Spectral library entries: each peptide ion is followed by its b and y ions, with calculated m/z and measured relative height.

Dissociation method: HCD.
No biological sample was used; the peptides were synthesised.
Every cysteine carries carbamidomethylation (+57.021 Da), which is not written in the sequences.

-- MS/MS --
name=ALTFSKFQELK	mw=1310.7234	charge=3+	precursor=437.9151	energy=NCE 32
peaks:
<mz>147.113</mz><i>50</i> (y1)
<mz>185.128</mz><i>52</i> (b2)
<mz>260.197</mz><i>55</i> (y2)
<mz>286.176</mz><i>5</i> (b3)
<mz>389.239</mz><i>12</i> (y3)
<mz>396.734</mz><i>14</i> (y6++)
<mz>440.250</mz><i>43</i> (y7++)
<mz>513.785</mz><i>45</i> (y8++)
<mz>517.298</mz><i>21</i> (y4)
<mz>564.308</mz><i>45</i> (y9++)
<mz>620.850</mz><i>4</i> (y10++)
<mz>664.366</mz><i>79</i> (y5)
<mz>792.461</mz><i>27</i> (y6)
<mz>879.493</mz><i>100</i> (y7)
<mz>1026.562</mz><i>9</i> (y8)

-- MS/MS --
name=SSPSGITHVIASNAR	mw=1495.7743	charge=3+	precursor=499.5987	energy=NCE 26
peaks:
<mz>175.071</mz><i>20</i> (b2)
<mz>434.243</mz><i>4</i> (y8++)
<mz>447.231</mz><i>5</i> (y4)
<mz>484.767</mz><i>5</i> (y9++)
<mz>518.268</mz><i>20</i> (y5)
<mz>541.309</mz><i>2</i> (y10++)
<mz>569.820</mz><i>21</i> (y11++)
<mz>613.336</mz><i>39</i> (y12++)
<mz>631.352</mz><i>32</i> (y6)
<mz>661.862</mz><i>100</i> (y13++)
<mz>730.421</mz><i>9</i> (y7)
<mz>867.480</mz><i>4</i> (y8)
<mz>968.527</mz><i>4</i> (y9)

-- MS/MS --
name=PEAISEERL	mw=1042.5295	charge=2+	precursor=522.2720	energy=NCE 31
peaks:
<mz>132.102</mz><i>11</i> (y1)
<mz>227.103</mz><i>48</i> (b2)
<mz>288.203</mz><i>4</i> (y2)
<mz>298.140</mz><i>42</i> (b3)
<mz>411.224</mz><i>5</i> (b4)
<mz>417.246</mz><i>13</i> (y3)
<mz>456.725</mz><i>2</i> (b8++)
<mz>546.288</mz><i>7</i> (y4)
<mz>633.320</mz><i>56</i> (y5)
<mz>746.404</mz><i>32</i> (y6)
<mz>817.441</mz><i>100</i> (y7)
<mz>912.442</mz><i>3</i> (b8)
<mz>946.484</mz><i>53</i> (y8)

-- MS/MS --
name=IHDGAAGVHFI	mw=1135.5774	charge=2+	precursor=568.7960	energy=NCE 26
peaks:
<mz>132.102</mz><i>6</i> (y1)
<mz>251.150</mz><i>53</i> (b2)
<mz>279.170</mz><i>12</i> (y2)
<mz>366.177</mz><i>15</i> (b3)
<mz>416.229</mz><i>21</i> (y3)
<mz>423.199</mz><i>2</i> (b4)
<mz>429.714</mz><i>57</i> (b9++)
<mz>494.236</mz><i>7</i> (b5)
<mz>503.249</mz><i>34</i> (b10++)
<mz>512.254</mz><i>100</i> (y10++)
<mz>565.273</mz><i>3</i> (b6)
<mz>572.319</mz><i>5</i> (y5)
<mz>622.294</mz><i>4</i> (b7)
<mz>643.356</mz><i>7</i> (y6)
<mz>714.393</mz><i>3</i> (y7)
<mz>721.363</mz><i>23</i> (b8)
<mz>771.415</mz><i>16</i> (y8)
<mz>858.422</mz><i>10</i> (b9)
<mz>886.442</mz><i>68</i> (y9)
<mz>1005.490</mz><i>2</i> (b10)
<mz>1023.501</mz><i>3</i> (y10)

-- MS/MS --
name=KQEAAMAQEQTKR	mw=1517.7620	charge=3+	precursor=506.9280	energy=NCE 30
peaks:
<mz>175.119</mz><i>31</i> (y1)
<mz>257.161</mz><i>10</i> (b2)
<mz>264.642</mz><i>2</i> (b5++)
<mz>266.664</mz><i>6</i> (y4++)
<mz>303.214</mz><i>12</i> (y2)
<mz>330.163</mz><i>8</i> (b6++)
<mz>331.185</mz><i>10</i> (y5++)
<mz>365.681</mz><i>19</i> (b7++)
<mz>386.203</mz><i>21</i> (b3)
<mz>395.214</mz><i>17</i> (y6++)
<mz>404.262</mz><i>40</i> (y3)
<mz>429.711</mz><i>2</i> (b8++)
<mz>430.733</mz><i>35</i> (y7++)
<mz>457.241</mz><i>8</i> (b4)
<mz>494.232</mz><i>4</i> (b9++)
<mz>496.253</mz><i>38</i> (y8++)
<mz>528.278</mz><i>75</i> (b5)
<mz>531.772</mz><i>27</i> (y9++)
<mz>532.320</mz><i>60</i> (y4)
<mz>567.290</mz><i>40</i> (y10++)
<mz>631.812</mz><i>96</i> (y11++)
<mz>659.318</mz><i>77</i> (b6)
<mz>661.363</mz><i>100</i> (y5)
<mz>695.841</mz><i>81</i> (y12++)
<mz>730.355</mz><i>42</i> (b7)
<mz>789.421</mz><i>60</i> (y6)
<mz>858.414</mz><i>12</i> (b8)
<mz>860.458</mz><i>46</i> (y7)
<mz>987.456</mz><i>6</i> (b9)
<mz>991.499</mz><i>12</i> (y8)
<mz>1062.536</mz><i>8</i> (y9)
<mz>1133.573</mz><i>8</i> (y10)

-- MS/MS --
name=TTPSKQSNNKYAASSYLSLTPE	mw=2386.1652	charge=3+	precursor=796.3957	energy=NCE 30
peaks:
<mz>148.060</mz><i>2</i> (y1)
<mz>203.103</mz><i>5</i> (b2)
<mz>245.113</mz><i>100</i> (y2)
<mz>346.161</mz><i>7</i> (y3)
<mz>864.913</mz><i>3</i> (b16++)
<mz>921.455</mz><i>2</i> (b17++)
<mz>964.971</mz><i>2</i> (b18++)
<mz>1072.037</mz><i>2</i> (b20++)

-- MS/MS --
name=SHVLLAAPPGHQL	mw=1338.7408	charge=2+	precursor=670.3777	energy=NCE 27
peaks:
<mz>132.102</mz><i>8</i> (y1)
<mz>225.098</mz><i>38</i> (b2)
<mz>324.167</mz><i>39</i> (b3)
<mz>397.219</mz><i>7</i> (y3)
<mz>437.251</mz><i>31</i> (b4)
<mz>550.335</mz><i>24</i> (b5)
<mz>551.294</mz><i>13</i> (y5)
<mz>604.830</mz><i>8</i> (b12++)
<mz>621.372</mz><i>24</i> (b6)
<mz>648.346</mz><i>100</i> (y6)
<mz>692.409</mz><i>23</i> (b7)
<mz>719.383</mz><i>25</i> (y7)
<mz>790.421</mz><i>21</i> (y8)
<mz>903.505</mz><i>19</i> (y9)
<mz>1016.589</mz><i>21</i> (y10)
<mz>1115.657</mz><i>13</i> (y11)

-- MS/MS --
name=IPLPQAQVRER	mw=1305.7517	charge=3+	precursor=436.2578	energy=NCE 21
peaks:
<mz>211.144</mz><i>18</i> (b2)
<mz>324.228</mz><i>4</i> (b3)
<mz>492.273</mz><i>100</i> (y8++)
<mz>548.815</mz><i>38</i> (y9++)
<mz>597.341</mz><i>98</i> (y10++)

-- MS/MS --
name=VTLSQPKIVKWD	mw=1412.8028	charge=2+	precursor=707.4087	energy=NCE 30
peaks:
<mz>134.045</mz><i>6</i> (y1)
<mz>201.123</mz><i>58</i> (b2)
<mz>314.207</mz><i>8</i> (b3)
<mz>320.124</mz><i>94</i> (y2)
<mz>401.239</mz><i>19</i> (b4)
<mz>448.219</mz><i>55</i> (y3)
<mz>529.298</mz><i>23</i> (b5)
<mz>547.287</mz><i>20</i> (y4)
<mz>547.850</mz><i>5</i> (b10++)
<mz>550.809</mz><i>20</i> (y9++)
<mz>607.351</mz><i>58</i> (y10++)
<mz>640.890</mz><i>60</i> (b11++)
<mz>657.874</mz><i>50</i> (y11++)
<mz>660.372</mz><i>9</i> (y5)
<mz>754.446</mz><i>5</i> (b7)
<mz>867.530</mz><i>54</i> (b8)
<mz>885.519</mz><i>100</i> (y7)
<mz>966.598</mz><i>72</i> (b9)
<mz>1013.578</mz><i>5</i> (y8)
<mz>1094.693</mz><i>54</i> (b10)
<mz>1100.610</mz><i>38</i> (y9)
<mz>1213.694</mz><i>23</i> (y10)

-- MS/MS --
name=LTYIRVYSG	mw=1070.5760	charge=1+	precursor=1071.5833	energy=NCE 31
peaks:
<mz>378.202</mz><i>49</i> (b3)
<mz>491.286</mz><i>26</i> (b4)
<mz>581.304</mz><i>26</i> (y5)
<mz>647.388</mz><i>100</i> (b5)
<mz>746.456</mz><i>22</i> (b6)
<mz>909.519</mz><i>14</i> (b7)
<mz>996.551</mz><i>25</i> (b8)

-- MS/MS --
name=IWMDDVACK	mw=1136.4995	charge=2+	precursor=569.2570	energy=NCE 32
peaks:
<mz>147.113</mz><i>5</i> (y1)
<mz>300.171</mz><i>36</i> (b2)
<mz>307.143</mz><i>31</i> (y2)
<mz>378.181</mz><i>27</i> (y3)
<mz>477.249</mz><i>14</i> (y4)
<mz>512.715</mz><i>3</i> (y8++)
<mz>592.276</mz><i>15</i> (y5)
<mz>707.303</mz><i>30</i> (y6)
<mz>838.343</mz><i>100</i> (y7)
<mz>1024.423</mz><i>30</i> (y8)

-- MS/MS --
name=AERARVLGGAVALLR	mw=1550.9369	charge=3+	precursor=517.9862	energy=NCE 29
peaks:
<mz>175.119</mz><i>96</i> (y1)
<mz>201.087</mz><i>7</i> (b2)
<mz>201.147</mz><i>1</i> (y3++)
<mz>236.666</mz><i>2</i> (y4++)
<mz>286.200</mz><i>10</i> (y5++)
<mz>288.203</mz><i>7</i> (y2)
<mz>292.667</mz><i>23</i> (b5++)
<mz>342.201</mz><i>6</i> (b6++)
<mz>357.188</mz><i>8</i> (b3)
<mz>398.743</mz><i>6</i> (b7++)
<mz>401.287</mz><i>13</i> (y3)
<mz>427.254</mz><i>6</i> (b8++)
<mz>455.764</mz><i>3</i> (b9++)
<mz>472.324</mz><i>56</i> (y4)
<mz>491.283</mz><i>6</i> (b10++)
<mz>540.817</mz><i>14</i> (b11++)
<mz>571.393</mz><i>20</i> (y5)
<mz>576.336</mz><i>63</i> (b12++)
<mz>598.385</mz><i>23</i> (y12++)
<mz>632.878</mz><i>100</i> (b13++)
<mz>642.430</mz><i>4</i> (y6)
<mz>689.420</mz><i>73</i> (b14++)
<mz>699.451</mz><i>11</i> (y7)
<mz>756.473</mz><i>36</i> (y8)
<mz>869.557</mz><i>7</i> (y9)
<mz>968.625</mz><i>4</i> (y10)

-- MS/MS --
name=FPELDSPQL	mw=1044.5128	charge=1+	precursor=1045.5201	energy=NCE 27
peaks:
<mz>245.128</mz><i>11</i> (b2)
<mz>260.160</mz><i>7</i> (y2)
<mz>357.213</mz><i>100</i> (y3)
<mz>374.171</mz><i>23</i> (b3)
<mz>444.245</mz><i>32</i> (y4)
<mz>487.255</mz><i>18</i> (b4)
<mz>559.272</mz><i>4</i> (y5)
<mz>602.282</mz><i>47</i> (b5)
<mz>672.356</mz><i>8</i> (y6)
<mz>689.314</mz><i>79</i> (b6)
<mz>786.367</mz><i>6</i> (b7)
<mz>898.452</mz><i>19</i> (y8)
<mz>914.425</mz><i>27</i> (b8)